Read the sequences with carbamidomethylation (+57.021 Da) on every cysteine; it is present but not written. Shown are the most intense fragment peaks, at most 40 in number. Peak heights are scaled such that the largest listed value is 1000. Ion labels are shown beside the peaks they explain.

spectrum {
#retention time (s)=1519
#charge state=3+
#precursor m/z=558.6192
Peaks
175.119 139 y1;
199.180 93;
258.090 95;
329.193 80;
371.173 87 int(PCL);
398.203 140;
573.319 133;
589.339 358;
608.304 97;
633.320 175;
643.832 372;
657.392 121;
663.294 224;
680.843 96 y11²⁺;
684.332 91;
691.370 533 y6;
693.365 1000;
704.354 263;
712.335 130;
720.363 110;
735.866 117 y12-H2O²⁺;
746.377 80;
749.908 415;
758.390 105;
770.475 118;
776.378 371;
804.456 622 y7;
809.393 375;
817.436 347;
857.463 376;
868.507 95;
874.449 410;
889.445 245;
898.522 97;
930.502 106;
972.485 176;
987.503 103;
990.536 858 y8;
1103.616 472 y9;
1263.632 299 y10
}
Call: NAQPCLWLTETGKR (firm)
Modifications: only the fixed ones | Calculated monoisotopic mass: 1672.8355 Da | Precursor error: +0.1 ppm | Share of listed intensity explained: 32% | Backbone bonds with an ion: 7 of 13 | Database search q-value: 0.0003 | Source protein: Eukaryotic translation initiation factor 3 subunit I (PPAR00522_LOCUS12993, A0A7S0V0Y0) | Protein positions: 31-44 | Precursor neutral mass: 1672.836 Da | Residues the ladder does not order: N1-Q3, T9-K13

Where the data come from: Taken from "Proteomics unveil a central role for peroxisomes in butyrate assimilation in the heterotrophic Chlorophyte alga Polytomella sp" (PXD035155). Sample from Polytomella sp. SAG 198.80. The study asks which metabolic pathways let the non-photosynthetic green alga Polytomella sp. assimilate butyrate, a volatile fatty acid found in dark fermentation effluents. Cells were grown on acetate or butyrate at 1 gC/L, sampled in exponential phase and compared by label-free quantitative proteomics, with three biological replicates per carbon source. Sample conditions: strain: SAG 198.80; material: cells; medium: HBP medium with butyrate (1 gC/L); time: exponential growth phase. The enzyme used for digestion was trypsin. Acquisition instrument: Q Exactive HF.